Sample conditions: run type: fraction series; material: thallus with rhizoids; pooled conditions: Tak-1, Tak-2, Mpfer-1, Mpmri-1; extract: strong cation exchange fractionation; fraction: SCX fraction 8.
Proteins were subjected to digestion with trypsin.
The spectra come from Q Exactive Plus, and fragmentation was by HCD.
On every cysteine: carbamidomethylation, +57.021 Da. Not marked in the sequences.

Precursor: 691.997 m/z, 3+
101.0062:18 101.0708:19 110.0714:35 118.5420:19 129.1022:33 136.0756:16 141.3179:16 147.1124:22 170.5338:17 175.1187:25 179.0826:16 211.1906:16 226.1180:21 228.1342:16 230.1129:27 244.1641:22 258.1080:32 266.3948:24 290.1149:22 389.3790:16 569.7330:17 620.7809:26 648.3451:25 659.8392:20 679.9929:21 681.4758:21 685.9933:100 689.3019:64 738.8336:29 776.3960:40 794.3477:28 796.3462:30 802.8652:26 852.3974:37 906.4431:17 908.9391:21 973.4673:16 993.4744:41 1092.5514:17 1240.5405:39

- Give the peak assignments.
  175.1187 y1 +R
796.3462 y6
1240.5405 y11
620.7809 y11^2+
689.3019 y12^2+ +H
738.8336 y13^2+ +V
802.8652 y14^2+ +Q
852.3974 y15^2+ +V
908.9391 y16^2+ +I
973.4673 y17^2+ +E
258.1080 b2 +QE
794.3477 y14-NH3^2+
101.0708 a1
230.1129 a2
685.9933 prec-H2O^3+
228.1342 VQ internal
110.0714 Imm-H

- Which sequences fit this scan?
  QEIVQVHGSGDKFTDEER, very high, 99%

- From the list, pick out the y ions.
  y1, y6, y11, y12, y13, y14, y15, y16 and y17.

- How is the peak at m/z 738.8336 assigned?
  At m/z 738.8336: y13^2+, corresponding to the last 13 residues (VHGSGDKFTDEER), charge 2+.